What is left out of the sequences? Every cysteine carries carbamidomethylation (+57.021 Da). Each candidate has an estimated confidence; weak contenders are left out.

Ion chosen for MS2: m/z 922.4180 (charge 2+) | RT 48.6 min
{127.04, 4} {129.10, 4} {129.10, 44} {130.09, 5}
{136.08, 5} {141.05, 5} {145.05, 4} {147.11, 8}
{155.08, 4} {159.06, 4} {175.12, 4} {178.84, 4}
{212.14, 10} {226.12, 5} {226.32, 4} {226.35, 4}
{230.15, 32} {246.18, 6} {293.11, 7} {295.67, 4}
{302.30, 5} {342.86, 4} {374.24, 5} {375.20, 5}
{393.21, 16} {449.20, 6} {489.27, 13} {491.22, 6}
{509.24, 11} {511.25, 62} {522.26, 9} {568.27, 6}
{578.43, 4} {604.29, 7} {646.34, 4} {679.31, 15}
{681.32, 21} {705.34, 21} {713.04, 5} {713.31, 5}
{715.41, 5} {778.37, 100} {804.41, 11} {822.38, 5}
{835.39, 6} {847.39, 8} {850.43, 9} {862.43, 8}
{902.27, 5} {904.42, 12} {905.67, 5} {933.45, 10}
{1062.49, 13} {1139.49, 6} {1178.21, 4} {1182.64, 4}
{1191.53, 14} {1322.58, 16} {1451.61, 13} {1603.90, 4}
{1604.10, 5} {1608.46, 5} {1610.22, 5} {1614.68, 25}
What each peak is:
  147.11 y1
  246.18 y2
  374.24 y3
  489.27 y4
  604.29 y5
  705.34 y6
  804.41 y7
  933.45 y8
  1062.49 y9
  1191.53 y10
  1322.58 y11
  1451.61 y12
  1614.68 y13
  230.15 b2
  393.21 b3
  522.26 b4
  1139.49 b9
  129.10 y1-H2O
  130.09 y1-NH3
  212.14 b2-H2O
  375.20 b3-H2O
  136.08 immonium Y
Suggested sequence: TKYEMEEEVTDDQVK
Probability: 0.99
Molecular formula: C77H122N18O32S
Matched intensity: 42%
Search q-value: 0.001
Measured neutral mass: 1842.821 Da
Termini: one end was not made by the enzyme
Stretches of unproven order: T1-K2

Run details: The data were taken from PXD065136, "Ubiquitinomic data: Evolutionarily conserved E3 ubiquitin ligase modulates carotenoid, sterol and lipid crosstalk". The origin of the sample is Phaffia rhodozyma. Sample details: strain: CBS 6938; genotype: wild type; material: cells; time: 12 h culture; extract: K-ε-GG ubiquitin remnant peptide enrichment. The protein sample was treated with trypsin for digestion. How were the spectra acquired? On Q Exactive HF-X, using HCD.